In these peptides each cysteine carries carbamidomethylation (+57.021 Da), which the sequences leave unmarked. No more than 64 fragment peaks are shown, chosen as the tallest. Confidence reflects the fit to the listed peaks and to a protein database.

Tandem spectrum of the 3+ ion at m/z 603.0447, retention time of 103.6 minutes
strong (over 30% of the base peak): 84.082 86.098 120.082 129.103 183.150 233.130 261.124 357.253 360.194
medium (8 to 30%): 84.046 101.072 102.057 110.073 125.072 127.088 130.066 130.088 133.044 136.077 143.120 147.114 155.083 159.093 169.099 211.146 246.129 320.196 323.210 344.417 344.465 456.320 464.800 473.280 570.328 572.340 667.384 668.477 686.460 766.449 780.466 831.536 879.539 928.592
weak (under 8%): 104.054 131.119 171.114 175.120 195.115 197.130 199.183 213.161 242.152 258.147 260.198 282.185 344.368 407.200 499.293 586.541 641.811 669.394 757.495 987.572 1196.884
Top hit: IPPKSSVAVPYVIVPLK
Conf.: very strong, 99%
Lower-ranked matches: -
Chemical formula: C88H147N19O21 | Explained intensity: 52% | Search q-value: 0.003 | Protein: Complement C3 (C3, P01027) | Order taken from the database: I1-P2, P3-A8, V12-I13
Explained peaks: y1 147.11 | y2 260.20 | y3 357.25 | y4 456.32 | y6 668.48 | y7 831.54 | y8 928.59 | y8(2+) 464.80 | b2 211.15 | b8 780.47 | b9 879.54 | b11(2+) 570.33 | y1-H2O 129.10 | y1-NH3 130.09 | a2 183.15 | int SVA 258.15 | int PPK 323.21 | int VPY 360.19 | int PYVI 473.28 | int PKSSV 499.29 | Imm-K-NH3 84.08 | Imm-L/I 86.10 | Imm-Y 136.08

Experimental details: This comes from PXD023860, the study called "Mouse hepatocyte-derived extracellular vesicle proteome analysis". Species sampled: Mus musculus. EVs from 48 h serum-free AML12 conditioned medium by sequential centrifugation and double 100,000 g ultracentrifugation; Rapigest lysis, reduction, alkylation, trypsin digestion; nanoLC-MS/MS on Q Exactive, positive mode, top-10 DDA, m/z 400-1600. Conditions of this sample: strain: AML12; material: extracellular vesicles from hepatocyte conditioned medium; genotype: wild type; medium: serum-free medium; time: 48 h conditioning; extract: ultracentrifugation EV pellet. Peptides were generated by digestion with trypsin. Instrument = Q Exactive.